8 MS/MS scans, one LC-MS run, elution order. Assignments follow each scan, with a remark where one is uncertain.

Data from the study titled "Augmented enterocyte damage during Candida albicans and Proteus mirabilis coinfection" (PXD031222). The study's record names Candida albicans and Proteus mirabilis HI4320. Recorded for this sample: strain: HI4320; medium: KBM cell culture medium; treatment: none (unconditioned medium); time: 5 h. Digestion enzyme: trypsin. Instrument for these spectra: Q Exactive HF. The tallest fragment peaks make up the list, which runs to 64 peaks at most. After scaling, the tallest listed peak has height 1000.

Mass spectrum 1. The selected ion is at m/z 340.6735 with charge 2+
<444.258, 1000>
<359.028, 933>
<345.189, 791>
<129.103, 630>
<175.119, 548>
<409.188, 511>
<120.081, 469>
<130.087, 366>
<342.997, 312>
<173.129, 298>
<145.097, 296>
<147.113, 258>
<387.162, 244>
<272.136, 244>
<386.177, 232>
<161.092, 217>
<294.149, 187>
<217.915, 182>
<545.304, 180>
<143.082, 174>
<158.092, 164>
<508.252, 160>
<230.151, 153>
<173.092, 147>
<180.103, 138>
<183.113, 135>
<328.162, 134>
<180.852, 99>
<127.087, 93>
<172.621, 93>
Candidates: unidentified
Measured neutral mass: 679.332 Da

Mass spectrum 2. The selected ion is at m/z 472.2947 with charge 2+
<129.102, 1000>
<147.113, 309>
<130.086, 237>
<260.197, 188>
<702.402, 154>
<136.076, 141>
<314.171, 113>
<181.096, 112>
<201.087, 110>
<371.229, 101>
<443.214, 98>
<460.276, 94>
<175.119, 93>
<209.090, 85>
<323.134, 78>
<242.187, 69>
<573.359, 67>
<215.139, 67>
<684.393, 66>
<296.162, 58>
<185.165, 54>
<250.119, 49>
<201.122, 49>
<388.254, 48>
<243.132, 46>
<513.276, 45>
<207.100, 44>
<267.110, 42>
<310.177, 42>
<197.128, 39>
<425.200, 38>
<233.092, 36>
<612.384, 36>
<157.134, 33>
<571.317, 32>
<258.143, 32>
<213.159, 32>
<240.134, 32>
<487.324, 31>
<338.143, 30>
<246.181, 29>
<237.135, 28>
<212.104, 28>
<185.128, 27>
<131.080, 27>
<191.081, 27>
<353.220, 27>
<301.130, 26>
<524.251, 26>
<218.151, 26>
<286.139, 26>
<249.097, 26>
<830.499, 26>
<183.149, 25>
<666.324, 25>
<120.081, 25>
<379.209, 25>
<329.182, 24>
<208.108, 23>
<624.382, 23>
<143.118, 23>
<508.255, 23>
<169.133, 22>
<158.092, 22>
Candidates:
* LKEIAEIK, 95%
Mods: none
Calculated monoisotopic mass: 942.5750 Da
Precursor error: -0.1 ppm
Backbone bonds with an ion: 6 of 7
From protein: Dual-specificity RNA methyltransferase RlmN (rlmN, B4EZT6)
Location: 80-87
Measured neutral mass: 942.575 Da
Ions assigned:
* 147.113 = y1+
* 260.197 = y2+
* 460.276 = y4+
* 573.359 = y5+
* 702.402 = y6+
* 830.499 = y7+
* 242.187 = b2+
* 371.229 = b3+
* 684.393 = b6+
* 129.102 = y1-H2O+
* 130.086 = y1-NH3+
* 353.220 = b3-H2O+
* 296.162 = internal EIA-H2O
* 314.171 = internal EIA
* 443.214 = internal EIAE

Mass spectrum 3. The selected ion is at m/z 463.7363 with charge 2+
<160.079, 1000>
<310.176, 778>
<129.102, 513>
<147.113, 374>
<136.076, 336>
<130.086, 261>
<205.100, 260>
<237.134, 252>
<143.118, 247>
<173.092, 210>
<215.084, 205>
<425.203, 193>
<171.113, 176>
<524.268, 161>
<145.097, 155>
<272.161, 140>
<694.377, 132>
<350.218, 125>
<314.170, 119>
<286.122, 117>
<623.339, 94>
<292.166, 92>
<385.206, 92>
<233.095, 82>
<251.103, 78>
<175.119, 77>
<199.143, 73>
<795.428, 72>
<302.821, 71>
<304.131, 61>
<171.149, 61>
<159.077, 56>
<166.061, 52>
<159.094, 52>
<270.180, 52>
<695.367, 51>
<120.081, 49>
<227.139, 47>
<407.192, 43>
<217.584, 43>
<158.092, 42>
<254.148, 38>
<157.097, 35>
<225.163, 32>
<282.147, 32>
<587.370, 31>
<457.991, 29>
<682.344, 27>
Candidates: no reliable match
Measured neutral mass: 925.458 Da

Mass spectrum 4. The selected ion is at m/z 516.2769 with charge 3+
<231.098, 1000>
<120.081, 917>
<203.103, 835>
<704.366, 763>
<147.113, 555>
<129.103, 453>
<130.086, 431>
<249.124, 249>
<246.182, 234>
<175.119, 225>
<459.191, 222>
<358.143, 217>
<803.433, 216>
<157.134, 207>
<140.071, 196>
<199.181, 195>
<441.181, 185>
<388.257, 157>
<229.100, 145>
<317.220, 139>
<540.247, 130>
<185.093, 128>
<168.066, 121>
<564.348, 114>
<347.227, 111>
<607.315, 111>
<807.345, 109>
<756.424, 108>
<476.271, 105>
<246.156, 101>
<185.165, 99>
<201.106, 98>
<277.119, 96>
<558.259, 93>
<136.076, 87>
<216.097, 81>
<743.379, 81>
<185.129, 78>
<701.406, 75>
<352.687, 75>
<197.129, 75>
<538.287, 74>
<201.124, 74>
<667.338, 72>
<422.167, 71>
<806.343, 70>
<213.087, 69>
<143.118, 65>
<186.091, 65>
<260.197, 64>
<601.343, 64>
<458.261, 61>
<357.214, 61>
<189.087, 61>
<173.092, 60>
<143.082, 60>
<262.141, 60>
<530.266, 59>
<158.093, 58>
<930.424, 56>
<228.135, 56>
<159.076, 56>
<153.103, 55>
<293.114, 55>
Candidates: unknown
Measured neutral mass: 1545.809 Da
Some peaks fit a peptide that may have been co-isolated: TEVPMETVK/2 at m/z 517.27, with y1+ 147.113, b2+ 231.098, y2+ 246.182, y3+ 347.227, y4+ 476.271, b5+ 558.259, y5+ 607.315, y6+ 704.366, y7+ 803.433

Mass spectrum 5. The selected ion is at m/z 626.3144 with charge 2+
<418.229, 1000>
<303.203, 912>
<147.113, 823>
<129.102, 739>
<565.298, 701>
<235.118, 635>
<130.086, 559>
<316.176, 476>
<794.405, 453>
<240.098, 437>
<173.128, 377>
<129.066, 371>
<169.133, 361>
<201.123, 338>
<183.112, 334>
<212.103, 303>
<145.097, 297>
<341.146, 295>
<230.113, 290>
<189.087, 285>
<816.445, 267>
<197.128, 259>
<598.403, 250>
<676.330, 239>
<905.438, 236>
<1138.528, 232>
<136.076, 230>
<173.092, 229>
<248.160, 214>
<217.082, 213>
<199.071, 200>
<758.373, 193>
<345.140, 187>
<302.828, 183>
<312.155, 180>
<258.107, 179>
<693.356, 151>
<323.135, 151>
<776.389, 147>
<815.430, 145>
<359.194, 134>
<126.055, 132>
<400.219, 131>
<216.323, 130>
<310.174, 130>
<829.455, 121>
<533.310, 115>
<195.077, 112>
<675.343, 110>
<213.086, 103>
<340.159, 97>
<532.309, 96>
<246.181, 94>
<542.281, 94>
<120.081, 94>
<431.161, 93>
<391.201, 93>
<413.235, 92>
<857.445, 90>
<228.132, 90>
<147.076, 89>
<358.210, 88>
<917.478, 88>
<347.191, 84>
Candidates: unknown
Measured neutral mass: 1250.614 Da

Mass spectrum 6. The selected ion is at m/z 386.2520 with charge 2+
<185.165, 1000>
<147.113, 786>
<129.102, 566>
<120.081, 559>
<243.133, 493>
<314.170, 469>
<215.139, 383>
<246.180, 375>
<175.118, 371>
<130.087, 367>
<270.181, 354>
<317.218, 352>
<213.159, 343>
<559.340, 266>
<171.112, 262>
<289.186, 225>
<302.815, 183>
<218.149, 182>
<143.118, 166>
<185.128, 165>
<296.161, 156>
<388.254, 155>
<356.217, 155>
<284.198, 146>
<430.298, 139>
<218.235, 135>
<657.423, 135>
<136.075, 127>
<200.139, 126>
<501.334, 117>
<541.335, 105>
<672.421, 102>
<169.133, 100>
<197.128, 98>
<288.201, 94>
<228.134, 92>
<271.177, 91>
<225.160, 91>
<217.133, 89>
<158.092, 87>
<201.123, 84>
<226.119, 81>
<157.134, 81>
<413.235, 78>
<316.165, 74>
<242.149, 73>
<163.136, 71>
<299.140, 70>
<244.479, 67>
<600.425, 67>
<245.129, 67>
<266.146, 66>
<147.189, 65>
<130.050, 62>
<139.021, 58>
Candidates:
* VIEIAVK, 95%
Mods: none
Calculated monoisotopic mass: 770.4902 Da
Precursor error: -1.0 ppm
Backbone bonds with an ion: 6 of 6
From protein: Large ribosomal subunit protein uL13 (rplM, B4EXL9)
Location: 100-106
Measured neutral mass: 770.489 Da
Ions assigned:
* 147.113 = y1+
* 246.180 = y2+
* 317.218 = y3+
* 430.298 = y4+
* 559.340 = y5+
* 672.421 = y6+
* 213.159 = b2+
* 129.102 = y1-H2O+
* 130.087 = y1-NH3+
* 541.335 = y5-H2O+
* 185.165 = a2+
* 284.198 = internal IAV
* 296.161 = internal EIA-H2O
* 314.170 = internal EIA
* 356.217 = internal IEI
* 413.235 = internal EIAV

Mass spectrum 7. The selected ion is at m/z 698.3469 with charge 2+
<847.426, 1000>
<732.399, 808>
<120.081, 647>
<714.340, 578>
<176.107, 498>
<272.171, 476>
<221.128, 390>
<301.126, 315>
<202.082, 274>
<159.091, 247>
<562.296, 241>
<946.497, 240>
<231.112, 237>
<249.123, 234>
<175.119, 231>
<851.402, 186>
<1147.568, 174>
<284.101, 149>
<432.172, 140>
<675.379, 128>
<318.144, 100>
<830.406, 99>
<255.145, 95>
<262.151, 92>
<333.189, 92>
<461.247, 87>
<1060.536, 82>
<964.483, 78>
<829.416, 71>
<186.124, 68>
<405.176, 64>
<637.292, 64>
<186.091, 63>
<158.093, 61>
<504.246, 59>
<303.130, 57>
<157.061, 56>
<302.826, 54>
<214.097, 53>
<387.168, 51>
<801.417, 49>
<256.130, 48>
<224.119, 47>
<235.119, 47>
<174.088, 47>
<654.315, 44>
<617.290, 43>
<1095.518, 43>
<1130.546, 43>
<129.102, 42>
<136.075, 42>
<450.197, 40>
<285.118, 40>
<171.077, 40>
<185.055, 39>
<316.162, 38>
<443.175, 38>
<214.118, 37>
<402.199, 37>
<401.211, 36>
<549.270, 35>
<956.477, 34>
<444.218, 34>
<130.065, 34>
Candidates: no peptide assigned
Measured neutral mass: 1394.679 Da

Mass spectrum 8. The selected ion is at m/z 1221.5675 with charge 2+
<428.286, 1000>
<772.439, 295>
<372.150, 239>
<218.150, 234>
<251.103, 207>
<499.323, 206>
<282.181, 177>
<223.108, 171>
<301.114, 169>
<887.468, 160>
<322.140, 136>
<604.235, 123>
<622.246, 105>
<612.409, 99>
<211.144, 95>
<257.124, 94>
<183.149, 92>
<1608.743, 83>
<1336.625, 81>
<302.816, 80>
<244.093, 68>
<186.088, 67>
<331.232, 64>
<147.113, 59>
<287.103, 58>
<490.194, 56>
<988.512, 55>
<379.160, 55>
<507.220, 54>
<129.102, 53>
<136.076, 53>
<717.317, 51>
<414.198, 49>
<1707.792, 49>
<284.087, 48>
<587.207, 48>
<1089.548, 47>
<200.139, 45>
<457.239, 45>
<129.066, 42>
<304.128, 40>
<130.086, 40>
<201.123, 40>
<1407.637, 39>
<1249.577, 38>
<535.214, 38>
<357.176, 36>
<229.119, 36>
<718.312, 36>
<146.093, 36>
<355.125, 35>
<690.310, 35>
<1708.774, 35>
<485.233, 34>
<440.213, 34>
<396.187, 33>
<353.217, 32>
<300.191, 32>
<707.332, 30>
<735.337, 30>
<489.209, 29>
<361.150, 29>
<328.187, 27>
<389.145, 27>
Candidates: none found
Measured neutral mass: 2441.120 Da